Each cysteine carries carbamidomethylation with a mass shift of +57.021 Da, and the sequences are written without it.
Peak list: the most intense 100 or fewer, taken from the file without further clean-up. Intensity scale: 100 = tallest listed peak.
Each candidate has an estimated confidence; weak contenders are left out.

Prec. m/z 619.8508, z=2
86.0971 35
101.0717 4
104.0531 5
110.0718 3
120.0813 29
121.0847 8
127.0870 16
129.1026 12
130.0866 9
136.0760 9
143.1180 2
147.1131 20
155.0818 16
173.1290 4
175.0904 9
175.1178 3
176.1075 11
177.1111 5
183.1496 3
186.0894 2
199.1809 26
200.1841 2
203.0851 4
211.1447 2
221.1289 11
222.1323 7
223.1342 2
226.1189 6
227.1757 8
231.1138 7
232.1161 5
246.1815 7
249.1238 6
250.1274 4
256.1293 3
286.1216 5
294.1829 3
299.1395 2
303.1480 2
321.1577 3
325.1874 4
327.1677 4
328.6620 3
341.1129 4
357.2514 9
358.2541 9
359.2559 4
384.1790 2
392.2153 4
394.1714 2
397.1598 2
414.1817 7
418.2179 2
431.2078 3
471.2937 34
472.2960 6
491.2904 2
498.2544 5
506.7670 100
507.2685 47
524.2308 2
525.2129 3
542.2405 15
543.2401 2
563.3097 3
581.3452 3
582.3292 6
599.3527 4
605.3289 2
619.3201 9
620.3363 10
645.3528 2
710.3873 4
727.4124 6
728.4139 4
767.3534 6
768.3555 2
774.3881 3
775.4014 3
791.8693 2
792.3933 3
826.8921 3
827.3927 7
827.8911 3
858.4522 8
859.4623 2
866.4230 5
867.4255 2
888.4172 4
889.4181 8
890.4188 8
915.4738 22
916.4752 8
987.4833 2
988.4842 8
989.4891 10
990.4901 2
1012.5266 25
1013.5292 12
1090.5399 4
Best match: ILPGMQQPQVK [firm, 99%]
Mods: none; Molecular formula: C55H95N15O15S; Share of listed intensity explained: 62%; Protein: Uncharacterized protein (PBR_1158, D8E066); Location: 46-56; Neutral mass: 1237.687 Da; Residues the ladder does not order: P8-Q9
Explained peaks:
- 86.0971: L/I immonium
- 101.0717: Q immonium
- 104.0531: M immonium
- 127.0870: int PG-CO
- 129.1026: y1-H2O+
- 130.0866: y1-NH3+
- 147.1131: y1+
- 155.0818: int PG
- 183.1496: int LP-CO
- 199.1809: a2+
- 200.1841: a2+ M+1
- 211.1447: int LP
- 226.1189: int QP
- 227.1757: b2+
- 246.1815: y2+
- 286.1216: int PGM
- 325.1874: int PQV
- 414.1817: int PGMQ
- 471.2937: y4+
- 472.2960: y4+ M+1
- 498.2544: y9-NH3++
- 506.7670: y9++
- 507.2685: y9++ M+1
- 542.2405: int PGMQQ
- 543.2401: int PGMQQ M+1
- 563.3097: y10++
- 582.3292: y5-NH3+
- 599.3527: y5+
- 710.3873: y6-NH3+
- 727.4124: y6+
- 728.4139: y6+ M+1
- 858.4522: y7+
- 859.4623: y7+ M+1
- 915.4738: y8+
- 916.4752: y8+ M+1
- 1012.5266: y9+
- 1013.5292: y9+ M+1

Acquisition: Species of origin: Segatella baroniae B14. Sample conditions: strain: B14; material: cells; medium: M2-B. Digestion protease: trypsin. These are HCD spectra acquired on Q Exactive HF.